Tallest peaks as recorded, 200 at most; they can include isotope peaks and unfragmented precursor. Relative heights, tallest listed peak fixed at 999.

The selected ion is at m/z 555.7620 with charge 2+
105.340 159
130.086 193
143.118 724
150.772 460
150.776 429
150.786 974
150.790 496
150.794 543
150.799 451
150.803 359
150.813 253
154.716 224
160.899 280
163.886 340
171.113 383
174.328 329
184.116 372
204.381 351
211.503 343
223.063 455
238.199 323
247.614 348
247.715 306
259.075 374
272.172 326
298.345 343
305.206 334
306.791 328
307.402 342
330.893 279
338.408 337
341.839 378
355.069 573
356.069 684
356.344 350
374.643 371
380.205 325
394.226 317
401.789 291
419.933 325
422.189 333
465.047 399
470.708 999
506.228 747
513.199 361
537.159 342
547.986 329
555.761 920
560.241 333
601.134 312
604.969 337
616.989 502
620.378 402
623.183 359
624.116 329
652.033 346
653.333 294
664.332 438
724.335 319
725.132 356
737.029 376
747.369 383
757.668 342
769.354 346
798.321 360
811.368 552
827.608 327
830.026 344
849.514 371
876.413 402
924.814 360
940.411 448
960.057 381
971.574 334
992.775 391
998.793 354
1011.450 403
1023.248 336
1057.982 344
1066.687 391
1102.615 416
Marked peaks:
y6: 664.332
y7 +M(+15.99): 811.368
y8 +E: 940.411
y8++: 470.708
y9 +A: 1011.450
y9++: 506.228
b2 +VA: 171.113
y1-NH3: 130.086
y7-CH4SO: 747.369
y8-CH4SO: 876.413
a2: 143.118
p++: 555.761
Leading candidate: VAEM(+15.99)EAM(+15.99)VAK (0.90)
Modified residues: oxidation on M4 and oxidation on M7 | Elemental formula: C45H79N11O17S2 | Theoretical neutral mass: 1109.5097 Da | Species: Chlamydomonas reinhardtii | Measured neutral mass: 1109.509 Da | Stretches of unproven order: E5-K10

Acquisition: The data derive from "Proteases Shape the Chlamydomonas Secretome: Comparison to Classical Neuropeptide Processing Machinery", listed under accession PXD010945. Species: Chlamydomonas reinhardtii. Sample details: material: soluble secretome of mating gametes; extract: SDS-PAGE gel slice, tryptic digest. Proteins were subjected to digestion with trypsin. The peptides were measured on Orbitrap Fusion.